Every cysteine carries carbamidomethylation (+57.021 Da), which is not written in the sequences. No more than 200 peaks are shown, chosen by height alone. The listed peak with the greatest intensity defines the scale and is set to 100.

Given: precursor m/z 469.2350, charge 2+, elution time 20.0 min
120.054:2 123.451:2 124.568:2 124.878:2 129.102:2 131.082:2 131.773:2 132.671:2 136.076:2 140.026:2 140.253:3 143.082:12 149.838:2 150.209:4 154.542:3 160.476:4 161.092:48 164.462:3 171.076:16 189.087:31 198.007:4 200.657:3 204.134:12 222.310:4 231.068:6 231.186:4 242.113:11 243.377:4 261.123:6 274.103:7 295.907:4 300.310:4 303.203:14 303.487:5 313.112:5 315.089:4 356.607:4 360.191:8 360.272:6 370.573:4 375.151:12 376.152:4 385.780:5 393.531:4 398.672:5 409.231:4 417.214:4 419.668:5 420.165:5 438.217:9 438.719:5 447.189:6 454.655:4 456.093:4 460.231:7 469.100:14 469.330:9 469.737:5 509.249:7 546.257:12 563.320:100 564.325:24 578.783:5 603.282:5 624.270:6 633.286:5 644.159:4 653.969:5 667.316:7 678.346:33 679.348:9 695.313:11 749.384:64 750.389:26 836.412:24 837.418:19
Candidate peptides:
#1 TSADPYVGK	firm
Theoretical neutral mass: 936.4553 Da
Error: +0.2 ppm
Explained intensity: 66%
Bond coverage: 6 of 8
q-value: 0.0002
Peak assignments: y2 = 204.134 | y3 = 303.203 | y5 = 563.320 | y6 = 678.346 | y7 = 749.384 | y8 = 836.412 | b2 = 189.087 | b4 = 375.151 | y1-H2O = 129.102 | b2-H2O = 171.076 | b3-H2O = 242.113 | a2 = 161.092 | precursor-H2O^2 = 460.231 | int PY = 261.123 | int SAD = 274.103 | int PYV = 360.191 | int DPY = 376.152 | int PYVG = 417.214 | int ADPY = 447.189 | imm(Y) = 136.076 | y5 M+1 = 564.325 | y6 M+1 = 679.348 | y7 M+1 = 750.389 | y8 M+1 = 837.418

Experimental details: The sample originates from Dehalococcoides mccartyi CBDB1. The study examines how the proteome and the lysine acetylome of the organohalide-respiring bacterium Dehalococcoides mccartyi strain CBDB1 change across growth phases when it grows on 1,2,3-trichlorobenzene. Triplicate cultures were harvested in exponential and stationary phase. A second experiment also covered the inoculum and a control culture without electron acceptor, alongside transcript quantification of reductive dehalogenase genes. Sample conditions: strain: CBDB1; material: cells; medium: carbonate-buffered synthetic medium with acetate, hydrogen and 1,2,3-trichlorobenzene. The enzyme used for digestion was trypsin.